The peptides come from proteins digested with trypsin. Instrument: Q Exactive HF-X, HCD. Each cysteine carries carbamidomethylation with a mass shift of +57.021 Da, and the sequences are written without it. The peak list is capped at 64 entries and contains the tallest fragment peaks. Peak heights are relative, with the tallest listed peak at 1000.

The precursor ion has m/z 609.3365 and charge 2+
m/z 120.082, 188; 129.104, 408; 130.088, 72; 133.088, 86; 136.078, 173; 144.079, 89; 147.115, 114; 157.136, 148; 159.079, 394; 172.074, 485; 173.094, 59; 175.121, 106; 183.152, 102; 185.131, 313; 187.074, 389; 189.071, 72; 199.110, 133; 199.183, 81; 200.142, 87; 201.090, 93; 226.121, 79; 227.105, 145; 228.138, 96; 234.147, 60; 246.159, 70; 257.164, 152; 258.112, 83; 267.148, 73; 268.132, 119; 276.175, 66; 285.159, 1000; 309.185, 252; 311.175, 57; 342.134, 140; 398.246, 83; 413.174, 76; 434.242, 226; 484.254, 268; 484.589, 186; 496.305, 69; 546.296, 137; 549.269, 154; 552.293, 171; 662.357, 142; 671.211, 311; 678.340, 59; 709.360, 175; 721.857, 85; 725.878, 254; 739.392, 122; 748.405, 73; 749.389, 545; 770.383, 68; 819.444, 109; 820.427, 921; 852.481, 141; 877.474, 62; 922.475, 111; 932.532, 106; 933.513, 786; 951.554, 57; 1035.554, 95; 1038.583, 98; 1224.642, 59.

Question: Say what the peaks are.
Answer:
175.121,y_1+ +R
246.159,y_2+ +A
434.242,y_4+ +ST
549.269,y_5+ +N[+0.9840]
662.357,y_6+ +L
749.389,y_7+ +S
820.427,y_8+ +A
933.513,y_9+ +L
172.074,b_2+ +NG
285.159,b_3+ +L
398.246,b_4+ +L
267.148,b_3-H2O+
268.132,b_3-NH3+
144.079,a_2+
257.164,a_3+
157.136,int LA-CO
159.079,int AS
173.094,int TA
185.131,int LA

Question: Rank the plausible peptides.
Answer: {"NGLLASLN[+0.9840]STAR": 0.99}

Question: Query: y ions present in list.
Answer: y1, y2, y4, y5, y6, y7, y8 and y9.

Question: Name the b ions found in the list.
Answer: b2, b3 and b4.

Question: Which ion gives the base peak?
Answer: You are looking at b_3+ at m/z 285.159, which corresponds to the first 3 residues (NGL), charge 1+.

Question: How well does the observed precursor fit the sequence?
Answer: The m/z calculates to 609.3279, so the error is +14.2 ppm.